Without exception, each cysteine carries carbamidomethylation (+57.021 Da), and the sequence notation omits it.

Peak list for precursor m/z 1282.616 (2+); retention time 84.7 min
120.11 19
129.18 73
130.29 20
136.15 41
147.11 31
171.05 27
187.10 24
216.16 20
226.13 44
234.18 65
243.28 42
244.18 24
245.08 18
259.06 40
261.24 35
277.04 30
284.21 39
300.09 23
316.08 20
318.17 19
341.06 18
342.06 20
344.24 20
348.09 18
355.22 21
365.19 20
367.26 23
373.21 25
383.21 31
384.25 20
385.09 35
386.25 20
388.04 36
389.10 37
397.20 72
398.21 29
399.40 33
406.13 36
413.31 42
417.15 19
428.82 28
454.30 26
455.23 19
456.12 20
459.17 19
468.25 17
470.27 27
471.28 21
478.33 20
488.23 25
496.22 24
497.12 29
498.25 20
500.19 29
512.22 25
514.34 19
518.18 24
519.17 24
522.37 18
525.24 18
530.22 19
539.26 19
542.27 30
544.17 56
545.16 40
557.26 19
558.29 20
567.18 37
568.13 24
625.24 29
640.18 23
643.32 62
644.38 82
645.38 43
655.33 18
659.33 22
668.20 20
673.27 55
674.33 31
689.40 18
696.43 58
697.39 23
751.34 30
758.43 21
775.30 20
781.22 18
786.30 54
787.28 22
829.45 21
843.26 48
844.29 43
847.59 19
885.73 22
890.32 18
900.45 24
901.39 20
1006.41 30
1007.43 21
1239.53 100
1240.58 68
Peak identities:
imm(F): 120.11
imm(Y): 136.15
y1: 147.11
b2: 171.05
y2-H2O: 216.16
y2: 234.18
b3: 284.21
y3: 397.20
b4: 413.31
a5: 514.34
b5: 542.27
y4: 544.17
y5-H2O: 655.33
y5: 673.27
y5 M+1: 674.33
b6: 689.40
y6: 786.30
y6 M+1: 787.28
b8-H2O: 829.45
b9-H2O: 900.45
y10: 1239.53
y10 M+1: 1240.58
Rank 1: GLIEEM[Oxidation]ASAYEDPKEVIEFYSK
Match confidence: 99%
Alternatives: none in contention
Formula: C115H174N24O40S; Calculated monoisotopic mass: 2563.2040 Da

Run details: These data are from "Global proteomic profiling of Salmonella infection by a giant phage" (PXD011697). Sampled organism(s): Salmonella phage SPN3US. Conditions of this sample: material: cells; medium: M9CA medium with glucose. Proteins were digested with trypsin. Data acquired on Orbitrap Fusion Lumos. MS2 resolution: low (0.5 m/z tolerance).